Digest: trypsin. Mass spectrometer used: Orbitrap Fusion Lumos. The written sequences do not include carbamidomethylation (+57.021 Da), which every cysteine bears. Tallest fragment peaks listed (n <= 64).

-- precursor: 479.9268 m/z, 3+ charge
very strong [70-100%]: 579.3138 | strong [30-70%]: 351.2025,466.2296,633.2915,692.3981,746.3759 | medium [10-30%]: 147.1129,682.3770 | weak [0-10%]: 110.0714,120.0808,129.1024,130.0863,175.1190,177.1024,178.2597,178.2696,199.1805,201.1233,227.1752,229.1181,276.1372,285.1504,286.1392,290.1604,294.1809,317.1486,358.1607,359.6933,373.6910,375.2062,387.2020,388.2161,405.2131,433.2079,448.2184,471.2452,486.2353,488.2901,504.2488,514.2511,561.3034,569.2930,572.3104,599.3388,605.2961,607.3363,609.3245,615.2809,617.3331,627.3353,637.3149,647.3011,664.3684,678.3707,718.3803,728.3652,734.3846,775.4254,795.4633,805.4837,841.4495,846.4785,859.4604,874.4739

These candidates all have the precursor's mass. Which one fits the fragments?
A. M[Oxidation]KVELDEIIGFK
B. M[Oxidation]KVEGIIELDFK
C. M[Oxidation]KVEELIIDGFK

(C)
b and y ions matched in the spectrum: 7 for A, 5 for B and 16 for C.

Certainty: 99%
Peak annotations:
579.3138,y5
746.3759,b6
692.3981,y6
466.2296,y4
633.2915,b5
351.2025,y3
682.3770,b6-CH4SO
147.1129,y1
199.1805,int. LI-CO
859.4604,b7
728.3652,b6-H2O
286.1392,int. IDG
615.2809,b5-H2O
129.1024,y1-H2O
294.1809,y2
504.2488,b4
718.3803,a6
805.4837,y7
120.0808,F immonium
276.1372,b2
375.2062,b3
229.1181,int. VE
471.2452,int. VEEL
569.2930,b5-CH4SO
358.1607,int. VEE
227.1752,int. LI
130.0863,y1-NH3
561.3034,y5-H2O
388.2161,y10(3+)
433.2079,int. IDGF
290.1604,y5(2+)
317.1486,b5(2+)
448.2184,y4-H2O
795.4633,b7-CH4SO
201.1233,int. VE-CO
605.2961,a5
486.2353,b4-H2O
373.6910,b6(2+)
841.4495,b7-H2O